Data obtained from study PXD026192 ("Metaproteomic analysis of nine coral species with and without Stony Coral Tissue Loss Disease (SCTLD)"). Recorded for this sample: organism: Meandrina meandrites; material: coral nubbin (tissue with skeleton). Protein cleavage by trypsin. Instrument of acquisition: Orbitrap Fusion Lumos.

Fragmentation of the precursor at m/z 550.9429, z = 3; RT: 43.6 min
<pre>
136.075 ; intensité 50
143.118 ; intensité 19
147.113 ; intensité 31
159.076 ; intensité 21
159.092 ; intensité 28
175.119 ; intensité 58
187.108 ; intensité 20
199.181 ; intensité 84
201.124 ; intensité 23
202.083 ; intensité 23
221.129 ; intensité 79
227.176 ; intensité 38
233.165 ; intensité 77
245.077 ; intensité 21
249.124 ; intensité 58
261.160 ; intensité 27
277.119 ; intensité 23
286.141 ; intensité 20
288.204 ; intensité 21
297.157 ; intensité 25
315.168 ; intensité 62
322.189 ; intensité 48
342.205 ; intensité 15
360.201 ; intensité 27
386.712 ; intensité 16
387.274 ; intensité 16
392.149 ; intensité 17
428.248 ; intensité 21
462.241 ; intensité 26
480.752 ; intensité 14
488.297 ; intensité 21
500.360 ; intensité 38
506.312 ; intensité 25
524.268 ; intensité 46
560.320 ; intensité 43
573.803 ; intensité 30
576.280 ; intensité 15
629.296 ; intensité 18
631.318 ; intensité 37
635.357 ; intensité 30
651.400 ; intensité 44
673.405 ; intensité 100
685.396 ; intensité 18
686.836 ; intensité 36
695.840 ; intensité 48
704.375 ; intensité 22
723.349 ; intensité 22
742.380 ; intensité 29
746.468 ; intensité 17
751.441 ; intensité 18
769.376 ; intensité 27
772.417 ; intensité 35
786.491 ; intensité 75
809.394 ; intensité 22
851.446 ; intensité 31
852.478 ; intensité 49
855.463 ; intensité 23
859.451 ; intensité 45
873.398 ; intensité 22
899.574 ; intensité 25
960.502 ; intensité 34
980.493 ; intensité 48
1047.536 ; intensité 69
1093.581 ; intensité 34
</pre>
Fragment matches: 175.12 = y(1); 288.20 = y(2); 506.31 = y(4); 635.36 = y(5); 772.42 = y(6); 386.71 = y(6)++; 859.45 = y(7); 960.50 = y(8); 480.75 = y(8)++; 1047.54 = y(9); 524.27 = y(9)++; 573.80 = y(10)++; 631.32 = y(11)++; 695.84 = y(12)++; 769.38 = y(13)++; 261.16 = b(2); 686.84 = y(12)-H2O++; 233.17 = a(2); 392.15 = int. FED
Sequence: LFEDVSTSHEAFLR (very high, 99%)
Molecular formula: C74H111N19O24
Monoisotopic mass: 1649.8049 Da
Mass error: +1.2 ppm
Intensity explained: 31%
Bond coverage: 12 of 13
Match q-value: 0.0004
Observed mass: 1649.807 Da